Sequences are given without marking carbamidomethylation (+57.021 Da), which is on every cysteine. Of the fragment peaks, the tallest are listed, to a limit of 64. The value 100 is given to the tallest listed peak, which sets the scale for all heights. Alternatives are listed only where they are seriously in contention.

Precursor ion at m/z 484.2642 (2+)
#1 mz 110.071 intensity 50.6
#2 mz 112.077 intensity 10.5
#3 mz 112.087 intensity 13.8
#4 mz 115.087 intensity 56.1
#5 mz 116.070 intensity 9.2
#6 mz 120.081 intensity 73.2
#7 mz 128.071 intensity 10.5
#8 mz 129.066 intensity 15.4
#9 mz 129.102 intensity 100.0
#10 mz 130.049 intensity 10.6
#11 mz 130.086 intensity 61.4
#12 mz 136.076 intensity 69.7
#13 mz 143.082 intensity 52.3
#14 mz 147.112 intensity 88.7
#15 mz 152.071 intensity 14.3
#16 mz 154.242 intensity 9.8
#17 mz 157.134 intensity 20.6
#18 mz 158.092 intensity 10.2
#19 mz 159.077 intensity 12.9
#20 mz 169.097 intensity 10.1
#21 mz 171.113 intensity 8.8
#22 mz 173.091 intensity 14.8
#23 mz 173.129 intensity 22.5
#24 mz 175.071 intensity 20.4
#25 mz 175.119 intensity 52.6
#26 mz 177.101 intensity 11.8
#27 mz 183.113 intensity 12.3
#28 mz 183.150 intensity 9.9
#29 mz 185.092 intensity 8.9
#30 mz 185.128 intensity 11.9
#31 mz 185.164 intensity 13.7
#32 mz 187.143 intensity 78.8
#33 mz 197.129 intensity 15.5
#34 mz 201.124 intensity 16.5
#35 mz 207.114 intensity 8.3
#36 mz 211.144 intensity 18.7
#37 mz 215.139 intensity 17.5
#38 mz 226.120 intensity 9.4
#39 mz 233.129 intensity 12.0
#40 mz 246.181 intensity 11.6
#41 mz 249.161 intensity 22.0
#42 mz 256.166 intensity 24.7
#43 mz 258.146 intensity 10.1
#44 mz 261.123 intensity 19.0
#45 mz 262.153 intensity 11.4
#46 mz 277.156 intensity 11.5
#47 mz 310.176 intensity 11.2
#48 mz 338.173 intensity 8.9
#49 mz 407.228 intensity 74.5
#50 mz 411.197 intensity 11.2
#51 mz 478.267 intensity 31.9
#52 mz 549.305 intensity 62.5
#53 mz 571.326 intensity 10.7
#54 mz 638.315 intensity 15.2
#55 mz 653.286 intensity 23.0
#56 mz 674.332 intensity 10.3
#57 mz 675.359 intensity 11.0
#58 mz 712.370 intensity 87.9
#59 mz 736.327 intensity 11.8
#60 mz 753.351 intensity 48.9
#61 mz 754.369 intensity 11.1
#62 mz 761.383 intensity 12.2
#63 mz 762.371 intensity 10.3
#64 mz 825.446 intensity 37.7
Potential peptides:
1. AALYAAPYK	0.99
Modified residues: none
Molecular formula: C47H70N10O12
Error: -3.7 ppm
Backbone bonds with an ion: 7 of 8
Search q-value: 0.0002
Order not fixed by the main ion series: none
Assignments: a2+ at 115.09 | y1-H2O+ at 129.10 | y1-NH3+ at 130.09 | imm. Y at 136.08 | b2+ at 143.08 | y1+ at 147.11 | b3+ at 256.17 | y2+ at 310.18 | y3+ at 407.23 | y4+ at 478.27 | y5+ at 549.31 | y6+ at 712.37 | y7+ at 825.45

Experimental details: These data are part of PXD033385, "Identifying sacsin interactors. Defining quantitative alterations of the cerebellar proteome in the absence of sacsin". The study's record names Homo sapiens and Mus musculus. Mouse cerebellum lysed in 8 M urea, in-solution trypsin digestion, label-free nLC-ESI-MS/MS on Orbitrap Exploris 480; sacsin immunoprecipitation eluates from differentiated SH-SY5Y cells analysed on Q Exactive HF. Proteolysis: trypsin. Fragmentation method: HCD.